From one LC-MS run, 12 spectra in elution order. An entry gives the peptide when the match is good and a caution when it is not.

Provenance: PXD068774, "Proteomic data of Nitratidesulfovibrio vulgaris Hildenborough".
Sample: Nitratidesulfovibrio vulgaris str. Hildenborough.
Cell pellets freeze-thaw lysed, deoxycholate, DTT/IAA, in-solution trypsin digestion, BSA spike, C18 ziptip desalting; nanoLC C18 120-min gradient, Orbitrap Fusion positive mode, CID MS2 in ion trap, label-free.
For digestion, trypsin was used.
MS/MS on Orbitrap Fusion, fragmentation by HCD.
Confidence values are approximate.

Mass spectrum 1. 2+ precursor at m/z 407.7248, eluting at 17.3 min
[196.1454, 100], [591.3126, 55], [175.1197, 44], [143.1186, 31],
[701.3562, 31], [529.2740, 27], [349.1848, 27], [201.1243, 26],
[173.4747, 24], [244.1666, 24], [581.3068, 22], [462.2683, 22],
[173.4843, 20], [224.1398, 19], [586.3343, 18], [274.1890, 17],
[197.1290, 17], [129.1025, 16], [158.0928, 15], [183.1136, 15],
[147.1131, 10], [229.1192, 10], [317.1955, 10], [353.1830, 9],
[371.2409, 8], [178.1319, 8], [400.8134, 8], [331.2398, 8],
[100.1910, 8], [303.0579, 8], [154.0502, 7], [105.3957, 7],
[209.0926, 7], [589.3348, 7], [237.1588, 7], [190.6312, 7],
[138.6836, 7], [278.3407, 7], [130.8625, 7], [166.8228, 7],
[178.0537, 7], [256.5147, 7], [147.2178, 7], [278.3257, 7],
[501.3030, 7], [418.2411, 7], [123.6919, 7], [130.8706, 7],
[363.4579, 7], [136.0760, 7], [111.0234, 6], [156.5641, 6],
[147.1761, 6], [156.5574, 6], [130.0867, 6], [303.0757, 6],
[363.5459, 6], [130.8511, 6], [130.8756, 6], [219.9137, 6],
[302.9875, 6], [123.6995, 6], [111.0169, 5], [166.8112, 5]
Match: LDNTPVR (highly likely, 95%)
Modified residues: none
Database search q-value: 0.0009
From protein: Iron-sulfur cluster-binding protein, putative (DVU_0498, Q72ES1)
Fragment matches: 175.1197 y1 +R; 274.1890 y2 +V; 371.2409 y3 +P; 586.3343 y5 +NT; 701.3562 y6 +D; 229.1192 b2 +LD; 158.0928 y1-NH3; 201.1243 a2

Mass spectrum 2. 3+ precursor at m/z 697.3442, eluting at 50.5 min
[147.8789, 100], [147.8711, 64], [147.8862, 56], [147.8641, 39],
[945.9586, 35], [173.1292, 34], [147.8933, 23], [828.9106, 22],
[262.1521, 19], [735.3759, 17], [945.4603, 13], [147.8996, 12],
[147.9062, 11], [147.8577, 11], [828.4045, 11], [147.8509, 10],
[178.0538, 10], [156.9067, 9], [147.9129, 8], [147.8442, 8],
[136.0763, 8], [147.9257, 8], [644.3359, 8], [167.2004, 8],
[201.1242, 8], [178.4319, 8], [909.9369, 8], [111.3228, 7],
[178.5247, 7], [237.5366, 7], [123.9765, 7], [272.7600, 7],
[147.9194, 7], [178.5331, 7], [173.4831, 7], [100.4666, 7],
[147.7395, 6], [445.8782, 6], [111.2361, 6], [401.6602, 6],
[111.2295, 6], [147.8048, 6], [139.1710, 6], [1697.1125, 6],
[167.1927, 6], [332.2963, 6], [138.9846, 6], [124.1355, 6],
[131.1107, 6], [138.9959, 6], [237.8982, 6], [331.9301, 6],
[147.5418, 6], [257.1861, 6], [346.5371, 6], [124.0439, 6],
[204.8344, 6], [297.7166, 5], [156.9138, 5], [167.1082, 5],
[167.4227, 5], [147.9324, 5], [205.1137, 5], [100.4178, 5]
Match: SIAYADTRPLEPNTSPDSR (highly likely, 90%)
Modified residues: none
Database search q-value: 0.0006
From protein: Chemotaxis MotB protein, putative (DVU_2609, Q728J4)
Fragment matches: 262.1521 y2 +SR; 735.3759 y13++; 828.4045 y15++ +AD; 909.9369 y16++ +Y; 945.4603 y17++ +A; 201.1242 b2 +SI; 173.1292 a2; 136.0763 imm. Y

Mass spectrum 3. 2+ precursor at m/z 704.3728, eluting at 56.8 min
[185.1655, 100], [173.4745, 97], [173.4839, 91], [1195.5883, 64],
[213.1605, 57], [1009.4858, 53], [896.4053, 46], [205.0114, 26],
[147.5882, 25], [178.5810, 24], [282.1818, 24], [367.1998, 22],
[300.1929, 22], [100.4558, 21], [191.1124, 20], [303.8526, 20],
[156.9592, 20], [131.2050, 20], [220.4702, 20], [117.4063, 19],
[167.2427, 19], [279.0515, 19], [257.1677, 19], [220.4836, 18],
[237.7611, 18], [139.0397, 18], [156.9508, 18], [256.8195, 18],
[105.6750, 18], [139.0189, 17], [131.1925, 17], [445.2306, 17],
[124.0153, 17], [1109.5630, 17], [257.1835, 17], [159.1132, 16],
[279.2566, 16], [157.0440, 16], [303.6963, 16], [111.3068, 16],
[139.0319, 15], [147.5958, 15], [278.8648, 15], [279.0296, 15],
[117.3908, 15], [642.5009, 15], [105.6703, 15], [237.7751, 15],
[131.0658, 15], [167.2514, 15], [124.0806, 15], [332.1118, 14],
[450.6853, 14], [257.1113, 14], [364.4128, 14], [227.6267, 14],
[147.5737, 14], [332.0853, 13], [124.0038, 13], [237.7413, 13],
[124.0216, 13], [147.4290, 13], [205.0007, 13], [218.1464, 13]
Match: LVSVIDADEVYGK (highly likely, 90%)
Modified residues: none
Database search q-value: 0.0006
From protein: Methyl-accepting chemotaxis protein, putative (DVU_2309, Q729P1)
Fragment matches: 367.1998 y3 +YGK; 896.4053 y8; 1009.4858 y9 +I; 1195.5883 y11 +SV; 213.1605 b2 +LV; 300.1929 b3 +S; 282.1818 b3-H2O; 185.1655 a2

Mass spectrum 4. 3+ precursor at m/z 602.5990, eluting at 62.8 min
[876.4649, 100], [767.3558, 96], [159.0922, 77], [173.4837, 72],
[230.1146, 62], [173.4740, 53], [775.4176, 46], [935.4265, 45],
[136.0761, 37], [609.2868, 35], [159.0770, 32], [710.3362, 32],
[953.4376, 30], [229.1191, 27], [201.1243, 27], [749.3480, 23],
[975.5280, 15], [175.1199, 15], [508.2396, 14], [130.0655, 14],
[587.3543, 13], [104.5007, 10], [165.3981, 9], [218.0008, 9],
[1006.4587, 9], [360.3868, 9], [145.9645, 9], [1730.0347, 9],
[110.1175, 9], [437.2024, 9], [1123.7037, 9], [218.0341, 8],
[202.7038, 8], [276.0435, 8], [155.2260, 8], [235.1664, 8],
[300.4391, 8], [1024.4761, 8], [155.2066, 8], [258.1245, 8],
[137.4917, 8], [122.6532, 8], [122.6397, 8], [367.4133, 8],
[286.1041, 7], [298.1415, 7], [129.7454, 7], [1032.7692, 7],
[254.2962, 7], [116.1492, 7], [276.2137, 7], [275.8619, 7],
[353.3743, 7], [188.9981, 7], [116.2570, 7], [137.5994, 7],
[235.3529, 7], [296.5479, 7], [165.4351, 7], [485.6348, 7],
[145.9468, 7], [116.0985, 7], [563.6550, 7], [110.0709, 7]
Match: VESSESYAWGTTAMMR (almost certain, 99%)
Modified residues: none
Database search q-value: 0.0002
From protein: Type I secretion outer membrane protein, TolC family (DVU_1013, Q72DB6)
Fragment matches: 175.1199 y1 +R; 437.2024 y3 +MM; 508.2396 y4 +A; 609.2868 y5 +T; 710.3362 y6 +T; 767.3558 y7 +G; 953.4376 y8 +W; 1024.4761 y9 +A; 229.1191 b2 +VE; 749.3480 y7-H2O; 935.4265 y8-H2O; 1006.4587 y9-H2O; 298.1415 b3-H2O; 201.1243 a2; 258.1245 internal AW; 136.0761 imm. Y; 159.0922 imm. W
Probably co-isolated: TGAVTGMEALVR/2 at m/z 602.82, with 159.0770 b2; 230.1146 b3; 587.3543 y5; 775.4176 y7; 876.4649 y8; 975.5280 y9

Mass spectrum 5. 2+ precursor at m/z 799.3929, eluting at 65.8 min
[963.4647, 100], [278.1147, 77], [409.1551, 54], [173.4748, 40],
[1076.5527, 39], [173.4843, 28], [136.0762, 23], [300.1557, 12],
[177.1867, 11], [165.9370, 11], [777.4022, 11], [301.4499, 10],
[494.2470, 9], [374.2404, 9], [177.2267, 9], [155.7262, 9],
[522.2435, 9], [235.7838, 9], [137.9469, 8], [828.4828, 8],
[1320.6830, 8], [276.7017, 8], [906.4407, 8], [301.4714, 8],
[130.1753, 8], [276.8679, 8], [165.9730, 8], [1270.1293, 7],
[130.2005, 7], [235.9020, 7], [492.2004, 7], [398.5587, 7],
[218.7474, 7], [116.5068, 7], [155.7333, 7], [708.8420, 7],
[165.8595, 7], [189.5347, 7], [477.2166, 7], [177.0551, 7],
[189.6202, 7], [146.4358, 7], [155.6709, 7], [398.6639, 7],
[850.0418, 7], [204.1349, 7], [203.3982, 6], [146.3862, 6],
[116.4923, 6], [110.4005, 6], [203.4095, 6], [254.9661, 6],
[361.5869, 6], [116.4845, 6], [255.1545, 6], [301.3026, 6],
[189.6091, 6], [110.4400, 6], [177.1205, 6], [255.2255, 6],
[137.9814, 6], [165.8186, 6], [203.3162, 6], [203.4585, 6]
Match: YNMLIGESTAEEIK (highly likely, 90%)
Modified residues: none
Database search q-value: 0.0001
From protein: Cell shape-determining protein MreB (mreB-1, Q72DZ0)
Fragment matches: 777.4022 y7; 906.4407 y8 +E; 963.4647 y9 +G; 1076.5527 y10 +I; 1320.6830 y12 +ML; 278.1147 b2 +YN; 409.1551 b3 +M; 522.2435 b4 +L; 494.2470 a4; 300.1557 internal IGE; 136.0762 imm. Y

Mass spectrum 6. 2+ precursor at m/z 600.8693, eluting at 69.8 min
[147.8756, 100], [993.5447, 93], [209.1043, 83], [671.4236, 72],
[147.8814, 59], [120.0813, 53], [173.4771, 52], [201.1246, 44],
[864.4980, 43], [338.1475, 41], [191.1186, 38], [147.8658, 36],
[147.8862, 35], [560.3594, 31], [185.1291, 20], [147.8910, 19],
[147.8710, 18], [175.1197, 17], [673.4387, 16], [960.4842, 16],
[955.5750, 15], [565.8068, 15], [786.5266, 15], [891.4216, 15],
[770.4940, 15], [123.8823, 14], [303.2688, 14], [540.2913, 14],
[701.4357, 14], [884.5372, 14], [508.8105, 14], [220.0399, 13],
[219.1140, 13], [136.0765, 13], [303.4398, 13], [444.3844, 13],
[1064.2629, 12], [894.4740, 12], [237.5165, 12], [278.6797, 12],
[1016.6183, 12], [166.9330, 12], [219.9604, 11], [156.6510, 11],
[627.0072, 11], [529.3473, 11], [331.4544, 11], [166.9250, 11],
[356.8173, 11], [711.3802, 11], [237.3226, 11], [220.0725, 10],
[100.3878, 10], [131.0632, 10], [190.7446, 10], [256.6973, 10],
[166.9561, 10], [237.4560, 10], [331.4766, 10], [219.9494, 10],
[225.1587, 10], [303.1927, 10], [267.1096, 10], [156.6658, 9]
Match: IATELLGVTKR (highly likely, 90%)
Modified residues: none
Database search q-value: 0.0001
From protein: ATP phosphoribosyltransferase (hisG, P62364)
Fragment matches: 175.1197 y1 +R; 560.3594 y5; 673.4387 y6 +L; 786.5266 y7 +L; 1016.6183 y9 +TE; 508.8105 y9++; 185.1291 b2 +IA
Probably co-isolated: AHEYASILAAR/2 at m/z 601.32, with 209.1043 b2; 338.1475 b3; 701.4357 y7; 864.4980 y8; 993.5447 y9

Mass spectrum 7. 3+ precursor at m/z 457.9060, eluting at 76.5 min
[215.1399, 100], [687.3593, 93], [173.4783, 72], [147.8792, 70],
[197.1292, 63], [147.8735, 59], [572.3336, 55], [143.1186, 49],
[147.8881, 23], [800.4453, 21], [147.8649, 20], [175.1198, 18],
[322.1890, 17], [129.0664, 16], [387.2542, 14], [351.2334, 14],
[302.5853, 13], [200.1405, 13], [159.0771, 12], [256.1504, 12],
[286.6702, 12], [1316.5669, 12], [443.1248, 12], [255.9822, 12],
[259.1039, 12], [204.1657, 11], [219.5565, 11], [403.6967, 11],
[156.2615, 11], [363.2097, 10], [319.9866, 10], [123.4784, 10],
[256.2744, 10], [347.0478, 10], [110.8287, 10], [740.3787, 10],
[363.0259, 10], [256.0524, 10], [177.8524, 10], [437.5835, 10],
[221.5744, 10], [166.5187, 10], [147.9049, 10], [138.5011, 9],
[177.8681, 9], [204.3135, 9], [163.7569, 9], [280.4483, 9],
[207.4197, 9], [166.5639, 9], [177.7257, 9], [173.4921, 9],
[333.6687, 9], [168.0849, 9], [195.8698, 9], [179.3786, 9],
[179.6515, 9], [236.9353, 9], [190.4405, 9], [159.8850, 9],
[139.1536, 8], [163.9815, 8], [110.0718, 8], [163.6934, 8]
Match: EIASGNLDIHFR (highly likely, 90%)
Modified residues: none
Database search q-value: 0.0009
From protein: Methyl-accepting chemotaxis protein (DVU_1975, Q72AL7)
Fragment matches: 175.1198 y1 +R; 322.1890 y2 +F; 572.3336 y4 +IH; 286.6702 y4++; 687.3593 y5 +D; 800.4453 y6 +L; 215.1399 a2; 259.1039 internal SGN; 110.0718 imm. H

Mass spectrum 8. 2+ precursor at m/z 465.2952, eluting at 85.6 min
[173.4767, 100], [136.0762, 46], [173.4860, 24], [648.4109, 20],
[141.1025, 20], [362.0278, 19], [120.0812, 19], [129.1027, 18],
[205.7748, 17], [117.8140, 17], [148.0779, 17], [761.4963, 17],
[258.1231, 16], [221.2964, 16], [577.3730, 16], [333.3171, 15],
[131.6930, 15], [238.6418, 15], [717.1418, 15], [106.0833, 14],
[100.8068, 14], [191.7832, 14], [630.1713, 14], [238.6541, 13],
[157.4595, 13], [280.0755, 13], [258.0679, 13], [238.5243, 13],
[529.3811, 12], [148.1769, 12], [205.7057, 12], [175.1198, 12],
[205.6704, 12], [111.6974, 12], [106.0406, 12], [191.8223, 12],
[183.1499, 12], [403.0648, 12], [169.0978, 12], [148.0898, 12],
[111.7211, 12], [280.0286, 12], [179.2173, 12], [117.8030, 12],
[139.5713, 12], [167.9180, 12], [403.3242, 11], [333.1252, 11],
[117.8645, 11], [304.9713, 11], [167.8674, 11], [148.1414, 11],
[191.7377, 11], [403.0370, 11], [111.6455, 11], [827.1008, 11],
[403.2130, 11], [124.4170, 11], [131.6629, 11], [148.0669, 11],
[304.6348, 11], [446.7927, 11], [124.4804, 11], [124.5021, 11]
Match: APLAALVFK (highly likely, 90%)
Modified residues: none
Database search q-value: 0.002
From protein: Elongation factor G (fusA-2, Q72B39)
Fragment matches: 577.3730 y5; 648.4109 y6 +A; 761.4963 y7 +L; 169.0978 b2 +AP; 129.1027 y1-H2O; 141.1025 a2; 120.0812 imm. F

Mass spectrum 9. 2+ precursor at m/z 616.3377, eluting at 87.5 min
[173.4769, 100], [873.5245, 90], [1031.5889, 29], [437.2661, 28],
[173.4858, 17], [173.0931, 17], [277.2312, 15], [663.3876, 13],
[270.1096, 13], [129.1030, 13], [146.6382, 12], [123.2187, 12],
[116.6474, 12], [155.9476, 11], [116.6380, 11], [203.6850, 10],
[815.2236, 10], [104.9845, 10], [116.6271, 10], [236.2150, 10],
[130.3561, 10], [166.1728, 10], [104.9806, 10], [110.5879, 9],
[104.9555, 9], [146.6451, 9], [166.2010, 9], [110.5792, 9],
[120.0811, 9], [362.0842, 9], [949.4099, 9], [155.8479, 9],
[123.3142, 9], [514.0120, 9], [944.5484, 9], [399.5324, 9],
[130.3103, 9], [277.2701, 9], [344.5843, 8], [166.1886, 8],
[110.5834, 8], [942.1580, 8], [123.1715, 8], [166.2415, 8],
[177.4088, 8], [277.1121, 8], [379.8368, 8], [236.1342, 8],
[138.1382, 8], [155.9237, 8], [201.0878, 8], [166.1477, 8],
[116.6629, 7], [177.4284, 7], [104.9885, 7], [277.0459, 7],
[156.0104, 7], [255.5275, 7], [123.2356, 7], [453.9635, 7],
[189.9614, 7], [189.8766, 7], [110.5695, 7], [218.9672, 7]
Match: AESAPLIDFLR (highly likely, 90%)
Modified residues: none
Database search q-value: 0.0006
From protein: Transcriptional regulator domain protein (DVU_2319, Q729N1)
Fragment matches: 663.3876 y5; 873.5245 y7 +PL; 437.2661 y7++; 944.5484 y8 +A; 1031.5889 y9 +S; 201.0878 b2 +AE; 270.1096 b3-H2O; 173.0931 a2; 120.0811 imm. F

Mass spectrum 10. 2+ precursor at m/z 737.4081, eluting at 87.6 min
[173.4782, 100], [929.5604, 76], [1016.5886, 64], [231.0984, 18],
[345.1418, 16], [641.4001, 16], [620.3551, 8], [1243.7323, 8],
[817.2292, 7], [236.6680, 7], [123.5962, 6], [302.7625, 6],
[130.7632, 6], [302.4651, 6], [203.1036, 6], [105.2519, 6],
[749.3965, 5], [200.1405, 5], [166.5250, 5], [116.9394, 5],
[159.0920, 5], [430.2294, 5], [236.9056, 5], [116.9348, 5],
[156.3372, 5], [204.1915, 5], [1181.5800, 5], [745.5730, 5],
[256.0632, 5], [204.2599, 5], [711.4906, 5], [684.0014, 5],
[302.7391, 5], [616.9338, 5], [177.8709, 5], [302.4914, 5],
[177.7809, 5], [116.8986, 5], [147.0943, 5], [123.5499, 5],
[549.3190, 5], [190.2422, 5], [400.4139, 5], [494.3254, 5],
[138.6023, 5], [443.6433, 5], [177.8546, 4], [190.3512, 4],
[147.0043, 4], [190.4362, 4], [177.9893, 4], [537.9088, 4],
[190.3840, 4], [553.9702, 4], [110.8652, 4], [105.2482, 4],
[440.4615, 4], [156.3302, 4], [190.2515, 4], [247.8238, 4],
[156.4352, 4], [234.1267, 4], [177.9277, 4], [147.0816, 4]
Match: TENISPVLAGGLFR (highly likely, 90%)
Modified residues: none
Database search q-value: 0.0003
From protein: CRISPR-associated protein, CT1133 family (DVUA0131, Q72WF8)
Fragment matches: 549.3190 y5; 620.3551 y6 +A; 929.5604 y9 +PVL; 1016.5886 y10 +S; 1243.7323 y12 +NI; 231.0984 b2 +TE; 345.1418 b3 +N; 203.1036 a2

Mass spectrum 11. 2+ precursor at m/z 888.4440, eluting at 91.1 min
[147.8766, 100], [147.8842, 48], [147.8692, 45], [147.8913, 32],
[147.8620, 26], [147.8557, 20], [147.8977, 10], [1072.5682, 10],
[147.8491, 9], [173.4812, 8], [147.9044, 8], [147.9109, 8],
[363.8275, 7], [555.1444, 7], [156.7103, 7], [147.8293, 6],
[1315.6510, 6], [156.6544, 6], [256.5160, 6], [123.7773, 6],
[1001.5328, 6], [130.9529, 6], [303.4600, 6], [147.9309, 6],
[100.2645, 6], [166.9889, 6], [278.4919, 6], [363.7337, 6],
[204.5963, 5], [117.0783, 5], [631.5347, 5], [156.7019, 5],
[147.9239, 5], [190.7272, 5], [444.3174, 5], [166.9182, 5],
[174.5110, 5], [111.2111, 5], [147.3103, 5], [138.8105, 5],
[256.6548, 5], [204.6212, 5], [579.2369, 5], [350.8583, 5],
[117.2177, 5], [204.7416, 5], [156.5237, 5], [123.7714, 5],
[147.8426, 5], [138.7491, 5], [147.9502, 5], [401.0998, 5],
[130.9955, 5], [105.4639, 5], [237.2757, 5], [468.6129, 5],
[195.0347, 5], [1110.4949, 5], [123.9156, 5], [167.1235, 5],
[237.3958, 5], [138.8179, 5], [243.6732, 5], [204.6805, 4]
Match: ALEFDGAAIEALDVEGR (about even, 60%)
Fragment matches: 1001.5328 y9; 1072.5682 y10 +A; 1315.6510 y13 +DGA

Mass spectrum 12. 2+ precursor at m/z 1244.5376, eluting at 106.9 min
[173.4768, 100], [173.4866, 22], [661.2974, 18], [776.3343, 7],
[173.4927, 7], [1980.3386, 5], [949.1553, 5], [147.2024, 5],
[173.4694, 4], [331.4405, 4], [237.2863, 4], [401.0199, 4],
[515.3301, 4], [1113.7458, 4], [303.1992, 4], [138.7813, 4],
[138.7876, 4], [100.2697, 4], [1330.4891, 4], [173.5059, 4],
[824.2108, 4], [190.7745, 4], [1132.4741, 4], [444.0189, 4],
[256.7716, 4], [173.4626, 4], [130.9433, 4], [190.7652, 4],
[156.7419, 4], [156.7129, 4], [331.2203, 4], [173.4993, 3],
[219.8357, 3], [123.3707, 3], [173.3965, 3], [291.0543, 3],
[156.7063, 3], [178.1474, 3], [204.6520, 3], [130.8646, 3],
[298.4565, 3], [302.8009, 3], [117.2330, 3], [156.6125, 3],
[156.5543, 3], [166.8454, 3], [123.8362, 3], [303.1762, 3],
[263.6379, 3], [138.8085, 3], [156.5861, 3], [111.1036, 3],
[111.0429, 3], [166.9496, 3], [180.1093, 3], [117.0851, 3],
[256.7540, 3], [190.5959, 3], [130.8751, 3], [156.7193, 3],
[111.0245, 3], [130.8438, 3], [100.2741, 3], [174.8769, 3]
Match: TAC(+57.02)M(+15.99)YIC(+57.02)PNDLMILDPEEMR (less likely, 35%); alternatively TAC(+57.02)MYIC(+57.02)PNDLM(+15.99)ILDPEEMR (less likely, 25%)
Fragment matches, taking the likeliest candidate: 661.2974 y5; 776.3343 y6 +D